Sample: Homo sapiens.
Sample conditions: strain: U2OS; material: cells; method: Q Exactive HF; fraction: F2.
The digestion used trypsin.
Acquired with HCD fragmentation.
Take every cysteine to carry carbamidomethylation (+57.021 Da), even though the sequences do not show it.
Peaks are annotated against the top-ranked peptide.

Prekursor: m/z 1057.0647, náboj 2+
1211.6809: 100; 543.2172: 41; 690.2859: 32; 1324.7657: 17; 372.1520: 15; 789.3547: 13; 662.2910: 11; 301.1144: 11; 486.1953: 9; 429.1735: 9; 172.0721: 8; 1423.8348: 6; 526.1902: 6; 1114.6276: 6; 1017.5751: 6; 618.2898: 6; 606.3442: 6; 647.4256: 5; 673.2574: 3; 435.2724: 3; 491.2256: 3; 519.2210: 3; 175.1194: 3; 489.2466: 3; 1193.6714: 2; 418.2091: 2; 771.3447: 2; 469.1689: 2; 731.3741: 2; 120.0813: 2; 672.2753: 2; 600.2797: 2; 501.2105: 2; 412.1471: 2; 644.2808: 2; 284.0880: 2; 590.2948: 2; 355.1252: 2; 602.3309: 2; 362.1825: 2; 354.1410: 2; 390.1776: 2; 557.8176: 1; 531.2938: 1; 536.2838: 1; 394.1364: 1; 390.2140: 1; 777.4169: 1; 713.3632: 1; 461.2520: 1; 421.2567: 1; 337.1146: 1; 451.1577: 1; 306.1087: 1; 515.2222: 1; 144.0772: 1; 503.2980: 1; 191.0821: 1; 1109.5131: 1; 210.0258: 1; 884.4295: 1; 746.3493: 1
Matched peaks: {"1211.6809": "y11", "543.2172": "b6", "690.2859": "b7", "1324.7657": "y12", "372.1520": "b3", "789.3547": "b8", "662.2910": "a7", "301.1144": "b2", "486.1953": "b5", "429.1735": "b4", "172.0721": "b1", "1423.8348": "y13", "526.1902": "b6-NH3", "1114.6276": "y10", "1017.5751": "y9", "606.3442": "y11(2+)", "647.4256": "y5", "673.2574": "b7-NH3", "435.2724": "y3", "175.1194": "y1", "1193.6714": "y11-H2O", "771.3447": "b8-H2O", "469.1689": "b5-NH3", "120.0813": "immonium F", "672.2753": "b7-H2O", "412.1471": "b4-NH3", "284.0880": "b2-NH3", "355.1252": "b3-NH3", "354.1410": "b3-H2O", "557.8176": "y10(2+)", "515.2222": "a6", "144.0772": "a1", "884.4295": "b9-H2O"}
Peptide: [Carbamyl]-QEAGGGFVLPPPGTDLVFLR - 0.99
PTMs: carbamylation on the N-terminus
Error: +6.8 ppm
Explained intensity: 87%
From protein: Methyl-CpG-binding domain protein 1 (MBD1, Q9UIS9)
Protein positions: 441-460
Protein's organism: Homo sapiens
Neutral mass: 2112.115 Da